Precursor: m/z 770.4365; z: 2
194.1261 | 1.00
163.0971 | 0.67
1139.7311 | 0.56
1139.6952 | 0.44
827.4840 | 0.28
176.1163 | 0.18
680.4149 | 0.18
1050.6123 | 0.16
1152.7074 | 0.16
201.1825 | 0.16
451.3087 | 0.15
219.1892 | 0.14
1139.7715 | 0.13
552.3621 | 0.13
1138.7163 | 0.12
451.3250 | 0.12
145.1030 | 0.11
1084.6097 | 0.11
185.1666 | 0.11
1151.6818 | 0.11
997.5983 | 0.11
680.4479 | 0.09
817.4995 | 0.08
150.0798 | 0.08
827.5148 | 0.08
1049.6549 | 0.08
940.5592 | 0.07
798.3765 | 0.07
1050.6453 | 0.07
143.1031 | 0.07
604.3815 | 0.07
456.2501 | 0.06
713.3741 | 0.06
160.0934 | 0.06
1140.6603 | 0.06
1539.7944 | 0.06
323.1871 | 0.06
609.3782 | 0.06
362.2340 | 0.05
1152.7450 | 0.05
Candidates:
- LVGDASGLFGATK(itraq8)	near certain
Formula: C62[13C]7H114N17[15N]O21
Monoisotopic mass: 1538.8611 Da
Explained intensity: 19%
Protein: Leucine-rich repeat-containing N-terminal plant-type domain-containing protein (Ahy_A06g026677, A0A445CLA4)
Taxon: Arachis hypogaea
Neutral mass: 1538.858 Da
Peak identities:
194.1261 | 1.00 = ?
163.0971 | 0.67 = ?
1139.7311 | 0.56 = ?
1139.6952 | 0.44 = ?
827.4840 | 0.28 = y5
176.1163 | 0.18 = ?
680.4149 | 0.18 = y4
1050.6123 | 0.16 = ?
1152.7074 | 0.16 = ?
201.1825 | 0.16 = ?
451.3087 | 0.15 = ?
219.1892 | 0.14 = ?
1139.7715 | 0.13 = ?
552.3621 | 0.13 = y2
1138.7163 | 0.12 = ?
451.3250 | 0.12 = y1
145.1030 | 0.11 = ?
1084.6097 | 0.11 = y8
185.1666 | 0.11 = a2
1151.6818 | 0.11 = ?
997.5983 | 0.11 = y7
680.4479 | 0.09 = ?
817.4995 | 0.08 = ?
150.0798 | 0.08 = ?
827.5148 | 0.08 = ?
1049.6549 | 0.08 = ?
940.5592 | 0.07 = y6
798.3765 | 0.07 = ?
1050.6453 | 0.07 = ?
143.1031 | 0.07 = ?
604.3815 | 0.07 = ?
456.2501 | 0.06 = b5
713.3741 | 0.06 = b8
160.0934 | 0.06 = ?
1140.6603 | 0.06 = ?
1539.7944 | 0.06 = ?
323.1871 | 0.06 = ?
609.3782 | 0.06 = ?
362.2340 | 0.05 = ?
1152.7450 | 0.05 = ?

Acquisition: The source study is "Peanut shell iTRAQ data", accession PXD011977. Organism(s): Arachis hypogaea. Sample conditions: run type: fraction series; material: shell; extract: high-pH reversed-phase peptide fraction; itraq channels: mixed treatment conditions. Protein cleavage by trypsin. Instrument: TripleTOF 5600.